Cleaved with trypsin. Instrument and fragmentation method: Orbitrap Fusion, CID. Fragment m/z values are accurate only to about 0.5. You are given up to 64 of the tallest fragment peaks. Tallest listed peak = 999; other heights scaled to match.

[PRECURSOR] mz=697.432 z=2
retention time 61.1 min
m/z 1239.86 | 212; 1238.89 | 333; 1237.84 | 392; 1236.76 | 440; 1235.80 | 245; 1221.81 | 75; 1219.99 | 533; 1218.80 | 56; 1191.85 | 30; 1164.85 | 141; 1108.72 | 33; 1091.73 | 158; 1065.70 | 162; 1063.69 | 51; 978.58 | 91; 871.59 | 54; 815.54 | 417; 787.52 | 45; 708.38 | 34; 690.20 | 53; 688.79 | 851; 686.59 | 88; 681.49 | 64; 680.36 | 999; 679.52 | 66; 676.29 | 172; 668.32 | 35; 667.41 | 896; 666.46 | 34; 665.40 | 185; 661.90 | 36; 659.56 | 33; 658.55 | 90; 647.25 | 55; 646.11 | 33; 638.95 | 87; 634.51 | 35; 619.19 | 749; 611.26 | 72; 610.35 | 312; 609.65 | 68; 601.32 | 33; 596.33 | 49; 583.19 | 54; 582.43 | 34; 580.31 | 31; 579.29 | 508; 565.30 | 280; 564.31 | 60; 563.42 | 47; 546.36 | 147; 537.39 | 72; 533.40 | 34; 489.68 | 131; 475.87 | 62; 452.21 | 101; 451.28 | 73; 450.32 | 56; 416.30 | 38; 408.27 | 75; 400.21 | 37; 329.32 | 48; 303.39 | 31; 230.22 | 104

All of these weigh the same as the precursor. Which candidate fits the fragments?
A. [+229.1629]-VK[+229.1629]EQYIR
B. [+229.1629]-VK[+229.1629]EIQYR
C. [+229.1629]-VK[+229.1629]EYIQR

Answer: C
Count the b and y ions that match: 10 for A, 9 for B and 15 for C.

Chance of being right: 0.99
Ion assignments:
416.30  y3
579.29  y4
708.38  y5
1065.70  y6
533.40  y6 2+
329.32  b1
686.59  b2
815.54  b3
978.58  b4
1091.73  b5
546.36  b5 2+
610.35  b6 2+
658.55  a2
787.52  a3
1063.69  a5
1191.85  a6
688.79  precursor-H2O 2+
580.31  y4 isotope